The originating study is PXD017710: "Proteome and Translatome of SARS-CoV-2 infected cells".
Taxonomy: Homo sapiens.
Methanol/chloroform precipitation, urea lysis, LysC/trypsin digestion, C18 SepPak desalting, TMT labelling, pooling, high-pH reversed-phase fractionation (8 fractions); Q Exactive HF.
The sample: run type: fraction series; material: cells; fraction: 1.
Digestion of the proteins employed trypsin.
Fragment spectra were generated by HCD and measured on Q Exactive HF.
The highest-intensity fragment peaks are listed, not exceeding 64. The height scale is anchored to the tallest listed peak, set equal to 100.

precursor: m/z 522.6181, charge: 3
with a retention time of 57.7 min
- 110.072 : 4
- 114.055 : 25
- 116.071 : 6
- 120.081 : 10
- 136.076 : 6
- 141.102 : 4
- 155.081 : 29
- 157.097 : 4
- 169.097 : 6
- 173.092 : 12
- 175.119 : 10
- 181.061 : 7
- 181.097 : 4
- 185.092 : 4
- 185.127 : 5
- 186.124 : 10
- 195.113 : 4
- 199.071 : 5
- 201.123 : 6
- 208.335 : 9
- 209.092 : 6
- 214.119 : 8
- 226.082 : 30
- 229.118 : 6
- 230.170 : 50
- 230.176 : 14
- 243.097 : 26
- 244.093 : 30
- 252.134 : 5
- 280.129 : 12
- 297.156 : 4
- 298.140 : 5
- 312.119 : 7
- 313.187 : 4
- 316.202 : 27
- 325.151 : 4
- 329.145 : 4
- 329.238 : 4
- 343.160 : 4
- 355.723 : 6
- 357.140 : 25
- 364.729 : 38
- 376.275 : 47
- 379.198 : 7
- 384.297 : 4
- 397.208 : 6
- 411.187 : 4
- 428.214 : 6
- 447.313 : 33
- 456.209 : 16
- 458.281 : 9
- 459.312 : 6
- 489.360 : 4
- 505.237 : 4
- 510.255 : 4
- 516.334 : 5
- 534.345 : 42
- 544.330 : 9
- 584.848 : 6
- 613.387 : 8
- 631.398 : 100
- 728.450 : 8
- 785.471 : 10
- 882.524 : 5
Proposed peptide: (ac)-AENVVEPGPPSAK(tmt), 99%
Modifications: acetylation on the N-terminus and a TMT 6/10/11-plex tag on K13
Calculated monoisotopic mass: 1564.8300 Da
Matched intensity: 76%
Backbone bonds with an ion: 11 of 12
Organism: Homo sapiens
Observed mass: 1564.832 Da
Order not shown by the fragments: V5-E6
Explained peaks:
y1: 376.275
y2: 447.313
y3: 534.345
y4: 631.398
y4^2+: 316.202
y5: 728.450
y5^2+: 364.729
y6: 785.471
y7: 882.524
b1: 114.055
b2: 243.097
b3: 357.140
b4: 456.209
y3-18: 516.334
y4-18: 613.387
y5-18^2+: 355.723
a3: 329.145
a4: 428.214
internal-PG: 155.081
internal-PS-28: 157.097
internal-PS: 185.092
internal-NV-28: 186.124
internal-PP: 195.113
internal-VE-28: 201.123
internal-NV: 214.119
internal-EN-18: 226.082
internal-VE: 229.118
internal-EN: 244.093
internal-PGP: 252.134
internal-NVV: 313.187
internal-ENV-18: 325.151
internal-ENV: 343.160
intact tag: 230.170